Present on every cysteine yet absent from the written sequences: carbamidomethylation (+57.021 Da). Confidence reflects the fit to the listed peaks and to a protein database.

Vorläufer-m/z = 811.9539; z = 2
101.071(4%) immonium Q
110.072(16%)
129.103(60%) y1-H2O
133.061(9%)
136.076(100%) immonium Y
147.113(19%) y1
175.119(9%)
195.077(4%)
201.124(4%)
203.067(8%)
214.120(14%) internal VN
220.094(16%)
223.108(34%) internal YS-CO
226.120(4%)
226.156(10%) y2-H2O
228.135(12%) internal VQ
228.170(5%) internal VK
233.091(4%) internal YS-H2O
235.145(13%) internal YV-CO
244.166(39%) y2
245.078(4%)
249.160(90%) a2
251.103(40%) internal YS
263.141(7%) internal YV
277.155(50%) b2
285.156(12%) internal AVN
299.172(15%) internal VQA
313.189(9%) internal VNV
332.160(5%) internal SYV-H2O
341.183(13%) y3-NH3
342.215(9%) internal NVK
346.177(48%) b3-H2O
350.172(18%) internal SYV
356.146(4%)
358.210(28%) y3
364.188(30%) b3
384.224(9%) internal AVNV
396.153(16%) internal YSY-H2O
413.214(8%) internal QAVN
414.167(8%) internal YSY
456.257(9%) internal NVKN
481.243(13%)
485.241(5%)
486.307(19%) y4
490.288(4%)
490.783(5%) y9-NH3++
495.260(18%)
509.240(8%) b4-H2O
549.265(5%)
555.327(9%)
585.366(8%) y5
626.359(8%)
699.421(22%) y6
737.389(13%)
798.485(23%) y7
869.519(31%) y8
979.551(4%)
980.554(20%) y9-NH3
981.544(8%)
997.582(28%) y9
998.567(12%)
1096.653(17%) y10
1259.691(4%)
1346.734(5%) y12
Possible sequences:
1) LYSYVQAVNVKNPK | strong, 90%
Elemental formula: C75H119N19O21
Calculated mass: 1621.8828 Da
Precursor mass error: +6.4 ppm
Protein: 60s ribosomal protein (NCU08344, Q7RW15)
Protein positions: 100-113
Precursor neutral mass: 1621.893 Da
Residues the ladder does not order: L1-Y2

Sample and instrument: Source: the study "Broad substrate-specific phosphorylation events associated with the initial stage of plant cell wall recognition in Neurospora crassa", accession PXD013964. Sample: Neurospora crassa. Sample conditions: strain: FGSC 2489; genotype: wild type; medium: Vogel's salts, pre-grown on 2% sucrose; treatment: cellobiose; dose: 0.5%; time: 2 minute. Proteins were digested with trypsin. MS/MS acquired on Q Exactive.